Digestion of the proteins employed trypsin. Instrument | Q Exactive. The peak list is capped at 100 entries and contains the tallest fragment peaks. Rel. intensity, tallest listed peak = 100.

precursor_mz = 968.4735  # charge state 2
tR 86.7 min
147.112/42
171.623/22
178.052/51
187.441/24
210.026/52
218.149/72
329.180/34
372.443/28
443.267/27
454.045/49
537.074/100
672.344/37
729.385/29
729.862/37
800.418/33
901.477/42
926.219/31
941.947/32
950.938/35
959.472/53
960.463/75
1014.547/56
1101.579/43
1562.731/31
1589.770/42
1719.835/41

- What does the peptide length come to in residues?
  The peptide is 18 residues long.

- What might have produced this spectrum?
  GTAERTLATLSENNMEAK
ID confidence: 0.99

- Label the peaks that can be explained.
  147.112 y1+ | 218.149 y2+ | 729.385 b7+ | 800.418 b8+ | 901.477 b9+ | 1014.547 b10+ | 1101.579 b11+ | 729.862 b14++ | 1589.770 b15+ | 329.180 y3-H2O+ | 959.472 parent-H2O++

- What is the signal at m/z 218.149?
  Assignment for m/z 218.149: y2+, i.e. the last 2 residues (AK), charge 1+.

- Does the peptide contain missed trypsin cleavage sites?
  The sequence shows 1: after R5.